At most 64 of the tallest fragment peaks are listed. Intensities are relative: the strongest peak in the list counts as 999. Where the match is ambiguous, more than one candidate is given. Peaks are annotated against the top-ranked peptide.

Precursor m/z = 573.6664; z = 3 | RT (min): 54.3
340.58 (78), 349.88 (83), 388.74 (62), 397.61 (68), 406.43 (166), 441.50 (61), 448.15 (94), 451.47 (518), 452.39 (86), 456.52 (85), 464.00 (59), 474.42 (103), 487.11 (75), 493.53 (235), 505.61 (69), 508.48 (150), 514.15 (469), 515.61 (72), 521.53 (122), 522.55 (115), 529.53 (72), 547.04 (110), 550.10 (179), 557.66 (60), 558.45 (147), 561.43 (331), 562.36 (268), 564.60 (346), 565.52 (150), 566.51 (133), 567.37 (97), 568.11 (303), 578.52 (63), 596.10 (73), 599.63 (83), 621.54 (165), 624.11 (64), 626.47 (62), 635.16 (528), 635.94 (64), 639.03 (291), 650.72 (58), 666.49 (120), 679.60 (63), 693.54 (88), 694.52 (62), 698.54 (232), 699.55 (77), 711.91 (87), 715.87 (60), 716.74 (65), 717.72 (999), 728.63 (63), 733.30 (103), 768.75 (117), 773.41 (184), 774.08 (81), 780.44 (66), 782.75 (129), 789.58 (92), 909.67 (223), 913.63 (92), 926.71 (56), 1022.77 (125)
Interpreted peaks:
mz,ion
406.43,b1
451.47,y1
452.39,y1 13C
514.15,b6(2+)
564.60,y2
565.52,y2 13C
568.11,prec-18(3+)
578.52,b7(2+)
635.16,b8(2+)
693.54,y3
698.54,b3
699.55,b3 13C
913.63,b5
Leading candidate: [TMTpro]-TYETNLEIK[TMTpro]
P(correct): 0.99
PTMs: a TMTpro tag on the N-terminus and a TMTpro tag on K9
Molecular formula: C65[13C]14H129N13[15N]4O24
Monoisotopic mass: 1717.9747 Da
Error: +1.5 ppm
Cleavages seen: 6 of 8
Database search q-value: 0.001
Neutral mass: 1717.977 Da
Order not shown by the fragments: Y2-E3, T4-N5

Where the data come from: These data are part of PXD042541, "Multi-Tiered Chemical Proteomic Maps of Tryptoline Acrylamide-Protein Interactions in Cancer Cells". The sample under study is from Homo sapiens. The sample: strain: Ramos; material: cells. The digestion used trypsin. Fragmented using CID. Low-resolution MS/MS; allow 0.5 m/z on fragment masses.